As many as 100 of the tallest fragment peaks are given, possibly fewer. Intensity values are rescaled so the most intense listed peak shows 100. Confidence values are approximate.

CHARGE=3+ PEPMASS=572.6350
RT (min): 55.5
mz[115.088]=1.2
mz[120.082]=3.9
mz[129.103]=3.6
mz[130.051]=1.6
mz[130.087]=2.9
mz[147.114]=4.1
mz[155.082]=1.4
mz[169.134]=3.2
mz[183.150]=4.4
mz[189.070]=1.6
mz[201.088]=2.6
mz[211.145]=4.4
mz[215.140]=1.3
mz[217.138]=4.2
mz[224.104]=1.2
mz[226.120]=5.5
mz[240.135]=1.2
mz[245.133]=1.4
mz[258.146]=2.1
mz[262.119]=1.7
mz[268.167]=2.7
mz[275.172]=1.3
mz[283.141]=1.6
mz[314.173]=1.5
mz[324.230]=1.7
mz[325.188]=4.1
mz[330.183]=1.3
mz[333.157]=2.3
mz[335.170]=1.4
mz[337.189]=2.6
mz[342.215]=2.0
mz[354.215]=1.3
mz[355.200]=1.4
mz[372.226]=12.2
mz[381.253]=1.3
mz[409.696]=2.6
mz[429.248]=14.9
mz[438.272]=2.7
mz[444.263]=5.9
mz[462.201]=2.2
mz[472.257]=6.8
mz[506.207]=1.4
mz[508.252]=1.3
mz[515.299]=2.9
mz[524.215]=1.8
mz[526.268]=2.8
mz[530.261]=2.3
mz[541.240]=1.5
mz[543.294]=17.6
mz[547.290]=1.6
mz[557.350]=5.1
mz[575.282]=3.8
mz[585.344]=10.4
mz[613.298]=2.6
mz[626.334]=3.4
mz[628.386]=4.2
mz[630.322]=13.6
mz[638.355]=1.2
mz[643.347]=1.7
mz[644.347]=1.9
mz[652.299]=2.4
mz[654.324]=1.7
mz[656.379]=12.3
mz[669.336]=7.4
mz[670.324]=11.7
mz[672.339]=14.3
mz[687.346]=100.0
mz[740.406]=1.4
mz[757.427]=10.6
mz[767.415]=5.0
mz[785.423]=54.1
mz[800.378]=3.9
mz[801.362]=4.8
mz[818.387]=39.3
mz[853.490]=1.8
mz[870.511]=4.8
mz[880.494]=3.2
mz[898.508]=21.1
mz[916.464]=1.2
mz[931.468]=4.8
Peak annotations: y1+ = 147.114 | y2+ = 275.172 | y3+ = 372.226 | y4+ = 429.248 | y5+ = 543.294 | y6+ = 630.322 | y7+ = 687.346 | y8+ = 818.387 | y8++ = 409.696 | y9+ = 931.468 | b2+ = 211.145 | b3+ = 324.230 | b4+ = 381.253 | b5+ = 438.272 | b6+ = 585.344 | b7+ = 656.379 | b8+ = 785.423 | b9+ = 898.508 | y1-H2O+ = 129.103 | y1-NH3+ = 130.087 | y2-NH3+ = 258.146 | y3-H2O+ = 354.215 | y3-NH3+ = 355.200 | y5-NH3+ = 526.268 | y6-NH3+ = 613.298 | y7-H2O+ = 669.336 | y7-NH3+ = 670.324 | y7-H2O++ = 335.170 | y8-H2O+ = 800.378 | y8-NH3+ = 801.362 | b8-H2O+ = 767.415 | b9-H2O+ = 880.494 | a2+ = 183.150 | a6+ = 557.350 | a7+ = 628.386 | a8+ = 757.427 | a9+ = 870.511 | int GP = 155.082 | int MG = 189.070 | int AE = 201.088 | int LM-CO = 217.138 | int PQ = 226.120 | int LM = 245.133 | int GGF = 262.119 | int PLG = 268.167 | int GPQ = 283.141 | int AEL = 314.173 | int PLGG = 325.188 | int GGFA = 333.157 | int PLGGF = 472.257 | F immonium = 120.082
Sequence: LPLGGFAELMGSNGPQK 99%
Mods: none
Elemental formula: C76H122N20O23S
Matched intensity: 86%
Bonds covered: 15 of 16
Observed mass: 1714.883 Da

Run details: Sample: Homo sapiens. For digestion, trypsin was used. MS2 fragmentation method: HCD.